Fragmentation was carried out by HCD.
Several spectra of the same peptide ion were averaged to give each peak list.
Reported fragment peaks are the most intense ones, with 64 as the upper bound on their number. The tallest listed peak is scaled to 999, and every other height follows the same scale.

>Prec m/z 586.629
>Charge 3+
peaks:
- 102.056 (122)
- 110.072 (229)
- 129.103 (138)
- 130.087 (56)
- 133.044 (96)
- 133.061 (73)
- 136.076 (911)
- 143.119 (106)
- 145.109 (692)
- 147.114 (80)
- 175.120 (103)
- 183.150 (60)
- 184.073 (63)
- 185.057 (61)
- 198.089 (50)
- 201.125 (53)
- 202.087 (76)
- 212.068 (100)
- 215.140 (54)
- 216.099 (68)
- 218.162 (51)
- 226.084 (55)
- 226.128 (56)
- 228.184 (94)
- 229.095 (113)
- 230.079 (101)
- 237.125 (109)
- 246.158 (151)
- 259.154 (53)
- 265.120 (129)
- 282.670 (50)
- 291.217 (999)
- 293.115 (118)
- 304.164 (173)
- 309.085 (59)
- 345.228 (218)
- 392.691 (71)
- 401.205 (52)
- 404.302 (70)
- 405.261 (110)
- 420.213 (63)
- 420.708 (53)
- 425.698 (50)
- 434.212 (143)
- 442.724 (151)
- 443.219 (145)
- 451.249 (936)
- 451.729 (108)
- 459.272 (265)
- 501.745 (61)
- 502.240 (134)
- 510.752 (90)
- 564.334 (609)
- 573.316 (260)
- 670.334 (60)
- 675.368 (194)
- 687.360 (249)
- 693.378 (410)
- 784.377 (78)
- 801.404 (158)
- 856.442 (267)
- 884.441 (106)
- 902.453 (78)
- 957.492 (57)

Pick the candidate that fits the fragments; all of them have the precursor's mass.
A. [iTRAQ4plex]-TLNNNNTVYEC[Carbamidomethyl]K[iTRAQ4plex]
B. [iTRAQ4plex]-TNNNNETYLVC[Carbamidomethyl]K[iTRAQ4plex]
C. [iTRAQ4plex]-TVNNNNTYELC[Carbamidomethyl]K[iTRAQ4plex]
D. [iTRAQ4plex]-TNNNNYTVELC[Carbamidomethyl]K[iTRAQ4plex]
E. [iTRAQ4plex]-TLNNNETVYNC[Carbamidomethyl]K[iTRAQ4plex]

[iTRAQ4plex]-TVNNNNTYELC[Carbamidomethyl]K[iTRAQ4plex], choice C. b and y ions matched to peaks: 4 for A, 4 for B, 15 for C, 7 for D and 4 for E.

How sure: 99%
Fragment annotation:
291.217 → y1
451.249 → y2
136.076 → imm. Y
145.109 → intact tag
564.334 → y3
693.378 → y4
856.442 → y5
459.272 → b3
573.316 → b4
687.360 → b5
345.228 → b2
675.368 → y4-H2O
801.404 → b6
246.158 → b1
265.120 → int TY
102.056 → imm. E
293.115 → int YE
229.095 → int NN
237.125 → int TY-CO
884.441 → b7-H2O
133.044 → imm. C(cam)
784.377 → b6-NH3
902.453 → b7
216.099 → int NT
420.213 → y5-NH3 2+
670.334 → b5-NH3
957.492 → y6
226.128 → y2 2+
420.708 → y5-NH3 2+ 13C
218.162 → a1
198.089 → int NT-H2O
282.670 → y3 2+